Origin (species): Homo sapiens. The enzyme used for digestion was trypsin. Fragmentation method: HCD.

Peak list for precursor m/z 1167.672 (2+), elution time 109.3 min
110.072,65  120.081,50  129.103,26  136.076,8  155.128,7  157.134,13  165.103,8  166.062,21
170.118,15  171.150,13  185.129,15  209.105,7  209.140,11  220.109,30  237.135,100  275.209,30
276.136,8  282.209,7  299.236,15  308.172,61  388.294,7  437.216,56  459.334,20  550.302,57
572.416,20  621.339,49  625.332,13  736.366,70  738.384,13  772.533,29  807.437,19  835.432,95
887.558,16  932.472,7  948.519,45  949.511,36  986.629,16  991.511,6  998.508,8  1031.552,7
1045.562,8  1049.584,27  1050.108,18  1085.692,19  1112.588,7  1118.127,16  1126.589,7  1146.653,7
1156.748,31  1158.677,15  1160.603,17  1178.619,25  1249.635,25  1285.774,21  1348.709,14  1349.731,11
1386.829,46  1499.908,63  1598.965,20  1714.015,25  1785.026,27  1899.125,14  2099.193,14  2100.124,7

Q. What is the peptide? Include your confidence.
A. VHAELADVLTEAVVDSILAIKK
P(correct): 99%

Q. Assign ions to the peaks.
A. [(237.135, "b2+"), (835.432, "b8+"), (736.366, "b7+"), (110.072, "H immonium"), (1499.908, "y14+"), (308.172, "b3+"), (550.302, "b5+"), (437.216, "b4+"), (621.339, "b6+"), (1386.829, "y13+"), (948.519, "b9+"), (1156.748, "y11+"), (275.209, "y2+"), (772.533, "y7+"), (1785.026, "y17+"), (129.103, "y1-H2O+"), (1178.619, "b11+"), (1714.015, "y16+"), (1249.635, "b12+"), (1285.774, "y12+"), (572.416, "y5+"), (459.334, "y4+"), (1598.965, "y15+"), (1085.692, "y10+"), (807.437, "a8+"), (1160.603, "b11-H2O+"), (1118.127, "y21++"), (986.629, "y9+"), (887.558, "y8+"), (185.129, "internal LA"), (1158.677, "parent-H2O++"), (1348.709, "b13+"), (625.332, "b12++"), (157.134, "internal LA-CO"), (209.140, "a2+"), (1031.552, "b10-H2O+"), (388.294, "y3+"), (209.105, "internal HA")]

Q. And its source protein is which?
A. T-complex protein 1 subunit zeta (CCT6A, P40227), residues 160 to 181.

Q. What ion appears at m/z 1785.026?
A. At m/z 1785.026 the ion is y17+, which denotes the last 17 residues (ADVLTEAVVDSILAIKK), charge 1+.

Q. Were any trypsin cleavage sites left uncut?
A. The chain stayed uncut after K21, which makes 1.